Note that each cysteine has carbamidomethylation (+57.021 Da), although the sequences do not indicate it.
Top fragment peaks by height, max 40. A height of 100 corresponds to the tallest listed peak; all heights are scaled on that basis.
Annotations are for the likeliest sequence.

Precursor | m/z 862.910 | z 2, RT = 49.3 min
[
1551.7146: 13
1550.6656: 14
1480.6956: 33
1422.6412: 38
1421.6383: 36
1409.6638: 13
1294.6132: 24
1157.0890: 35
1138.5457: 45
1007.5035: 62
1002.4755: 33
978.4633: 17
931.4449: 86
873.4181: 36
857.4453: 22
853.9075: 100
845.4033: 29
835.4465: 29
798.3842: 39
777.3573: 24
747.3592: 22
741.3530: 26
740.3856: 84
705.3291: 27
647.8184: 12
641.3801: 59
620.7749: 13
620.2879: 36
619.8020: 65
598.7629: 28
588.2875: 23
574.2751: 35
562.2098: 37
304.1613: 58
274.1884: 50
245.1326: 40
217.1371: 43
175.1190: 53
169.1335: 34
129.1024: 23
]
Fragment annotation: 641.38 y5+; 835.45 y7+; 1007.50 y9+; 1138.55 y10+; 647.82 y12++; 1409.66 y13+; 705.33 y13++; 1480.70 y14+; 245.13 b2+; 1294.61 b13+; 129.10 y1-H2O+; 217.14 a2+; 853.91 parent-H2O++
Suggested sequence: LMAN[Deamidated]GVMGDGHPLFHK, very likely
Modified residues: deamidation on N4
Chemical formula: C76H117N21O21S2
Intensity explained: 34%
Bond coverage: 8 of 15

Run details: Taxonomy: Homo sapiens. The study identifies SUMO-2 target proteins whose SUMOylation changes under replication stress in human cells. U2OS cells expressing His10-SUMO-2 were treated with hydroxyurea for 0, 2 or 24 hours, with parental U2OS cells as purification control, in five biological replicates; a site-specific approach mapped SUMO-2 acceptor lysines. The sample: strain: U2OS; treatment: untreated; time: 0 h; extract: His10-SUMO-2 conjugate purification (denaturing). Protease: trypsin. MS2 fragmentation method: HCD.